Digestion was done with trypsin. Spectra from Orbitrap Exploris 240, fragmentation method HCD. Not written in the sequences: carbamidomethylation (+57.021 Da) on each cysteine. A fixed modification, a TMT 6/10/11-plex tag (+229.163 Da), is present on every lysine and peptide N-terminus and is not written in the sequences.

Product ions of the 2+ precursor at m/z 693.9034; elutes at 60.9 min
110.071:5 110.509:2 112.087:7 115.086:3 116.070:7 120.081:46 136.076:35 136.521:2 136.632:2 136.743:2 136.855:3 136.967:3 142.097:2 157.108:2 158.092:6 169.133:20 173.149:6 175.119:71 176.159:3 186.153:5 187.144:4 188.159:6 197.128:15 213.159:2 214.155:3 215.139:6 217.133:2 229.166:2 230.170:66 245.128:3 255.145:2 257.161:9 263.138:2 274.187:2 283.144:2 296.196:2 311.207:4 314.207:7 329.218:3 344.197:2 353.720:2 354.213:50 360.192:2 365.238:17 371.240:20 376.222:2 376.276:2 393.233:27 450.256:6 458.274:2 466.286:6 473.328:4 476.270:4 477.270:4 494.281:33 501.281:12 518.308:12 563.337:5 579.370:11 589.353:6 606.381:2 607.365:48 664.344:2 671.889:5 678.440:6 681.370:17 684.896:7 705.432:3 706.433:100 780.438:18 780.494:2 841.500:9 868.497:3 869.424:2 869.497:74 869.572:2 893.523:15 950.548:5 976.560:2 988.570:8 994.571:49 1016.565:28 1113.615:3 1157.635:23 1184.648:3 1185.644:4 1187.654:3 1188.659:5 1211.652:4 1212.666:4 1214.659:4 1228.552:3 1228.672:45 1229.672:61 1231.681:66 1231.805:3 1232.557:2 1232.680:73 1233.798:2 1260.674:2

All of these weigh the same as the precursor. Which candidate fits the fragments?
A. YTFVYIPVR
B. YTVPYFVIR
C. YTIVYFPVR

Choice C, YTIVYFPVR.

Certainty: very high
Marked peaks:
706.433	b4
869.497	b5
175.119	y1
230.170	whole tag
354.213	y3-NH3
994.571	y8
607.365	b3
120.081	imm. F
136.076	imm. Y
494.281	b2
1016.565	b6
393.233	b1
169.133	int. PV-CO
371.240	y3
780.438	y6
365.238	a1
681.370	y5
893.523	y7
197.128	int. PV
518.308	y4
501.281	y4-NH3
579.370	a3
841.500	a5
257.161	y2-NH3
988.570	a6
314.207	int. TIV
112.087	imm. R-NH3
684.896	precursor-H2O++
158.092	y1-NH3
466.286	a2
215.139	int. TI
678.440	a4
589.353	b3-H2O
187.144	int. TI-CO
477.270	int. TIVY
476.270	b2-H2O
1113.615	b7
245.128	int. FP
217.133	int. FP-CO
376.222	int. IVY
664.344	y5-NH3
263.138	int. VY
157.108	y1-H2O
344.197	int. FPV
296.196	int. TIV-H2O
976.560	y8-H2O
213.159	int. IV
274.187	y2